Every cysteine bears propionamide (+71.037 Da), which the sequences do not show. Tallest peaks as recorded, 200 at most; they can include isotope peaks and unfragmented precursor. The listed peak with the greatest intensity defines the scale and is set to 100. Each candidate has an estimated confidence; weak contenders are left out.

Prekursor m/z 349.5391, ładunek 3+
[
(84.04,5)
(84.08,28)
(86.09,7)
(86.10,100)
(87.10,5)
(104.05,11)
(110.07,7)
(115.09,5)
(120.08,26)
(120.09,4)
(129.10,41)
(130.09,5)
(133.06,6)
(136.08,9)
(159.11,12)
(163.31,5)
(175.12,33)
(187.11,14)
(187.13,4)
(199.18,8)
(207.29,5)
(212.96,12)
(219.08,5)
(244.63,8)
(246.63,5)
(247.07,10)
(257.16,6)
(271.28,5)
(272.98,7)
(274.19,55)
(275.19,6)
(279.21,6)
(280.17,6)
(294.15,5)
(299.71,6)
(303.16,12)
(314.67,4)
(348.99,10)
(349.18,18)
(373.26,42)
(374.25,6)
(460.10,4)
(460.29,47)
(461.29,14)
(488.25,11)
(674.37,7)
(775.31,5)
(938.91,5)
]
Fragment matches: 175.12 = y1, 274.19 = y2, 373.26 = y3, 187.13 = y3++, 460.29 = y4, 674.37 = y6, 488.25 = b4, 244.63 = b4++, 257.16 = y2-NH3, 159.11 = internal VS-CO, 187.11 = internal VS, 219.08 = internal MD-CO, 247.07 = internal MD, 84.08 = imm K-NH3, 86.10 = imm L/I, 104.05 = imm M, 87.10 = imm L/I 13C, 275.19 = y2 13C, 461.29 = y4 13C
Proposed peptide: LKMDVSVVR
Match confidence: high, 98%
Modifications: none
Chemical formula: C45H83N13O13S
Monoisotopic mass: 1045.5954 Da
Share of listed intensity explained: 63%
Bond coverage: 6 of 8
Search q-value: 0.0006
Organism: Bos taurus

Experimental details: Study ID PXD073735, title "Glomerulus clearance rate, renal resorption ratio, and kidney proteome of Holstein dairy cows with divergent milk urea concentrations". In terms of species, the sample is from Bos taurus. Conditions of this sample: strain: German Holstein; material: kidney cortex and medulla; medium: total mixed ration, 15% crude protein. The digest was prepared with trypsin. For these measurements the instrument was Q Exactive HF.